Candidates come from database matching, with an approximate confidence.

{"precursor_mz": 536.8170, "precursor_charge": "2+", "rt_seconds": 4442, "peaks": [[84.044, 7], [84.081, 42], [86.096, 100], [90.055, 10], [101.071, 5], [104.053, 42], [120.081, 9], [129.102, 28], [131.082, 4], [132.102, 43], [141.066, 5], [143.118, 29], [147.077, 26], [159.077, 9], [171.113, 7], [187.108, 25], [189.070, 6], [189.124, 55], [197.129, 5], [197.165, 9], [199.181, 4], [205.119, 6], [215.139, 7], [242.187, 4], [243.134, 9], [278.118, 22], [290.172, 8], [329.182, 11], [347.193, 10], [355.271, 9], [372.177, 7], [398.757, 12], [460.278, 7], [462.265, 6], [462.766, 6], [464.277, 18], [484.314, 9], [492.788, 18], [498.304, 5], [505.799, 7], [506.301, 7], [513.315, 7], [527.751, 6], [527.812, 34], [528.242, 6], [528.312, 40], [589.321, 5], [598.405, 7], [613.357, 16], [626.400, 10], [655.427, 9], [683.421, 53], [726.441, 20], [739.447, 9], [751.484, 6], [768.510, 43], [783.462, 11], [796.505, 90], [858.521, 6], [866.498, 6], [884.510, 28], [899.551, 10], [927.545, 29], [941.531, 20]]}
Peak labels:
132.102 y1 +L
189.124 y2 +G
290.172 y3 +T
347.193 y4 +G
460.278 y5 +L
589.321 y6 +E
242.187 b2 +KL
355.271 b3 +L
484.314 b4 +E
613.357 b5 +E
726.441 b6 +L
783.462 b7 +G
884.510 b8 +T
941.531 b9 +G
171.113 y2-H2O
329.182 y4-H2O
866.498 b8-H2O
462.265 b9-H2O++
527.812 prec-H2O++
372.177 int(LEE)
84.044 imm E-H2O
84.081 imm K-NH3
86.096 imm L/I
462.766 b9-H2O++ isotope
528.312 prec-H2O++ isotope
Peptide candidates:
1. KLLEELGTGL (confidence 99%)
Modified residues: none
Formula: C48H85N11O16
Calculated monoisotopic mass: 1071.6176 Da
Precursor error: +1.7 ppm
Order taken from the database: K1-L2
Likely also present: RVLSGLGLMGA, charge 2, m/z 537.31; its peaks: y1 90.055, y2 147.077, y3 278.118, b5 513.315, b6 626.400, b7 683.421, b8 796.505, b9 927.545

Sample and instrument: The sample under study is from Homo sapiens. Conditions of this sample: run type: fraction series; strain: SK-N-MC expressing HLA-A*02:01; material: cells; health: Ewing sarcoma; treatment: interferon gamma; dose: 100 IU/mL; time: 24 h; extract: HLA class I peptides (bb7.2 immunoprecipitation); fraction: 5. The peptides went into the measurement without being digested by a protease. Mass spectrometer: Orbitrap Fusion. Fragmentation method: HCD.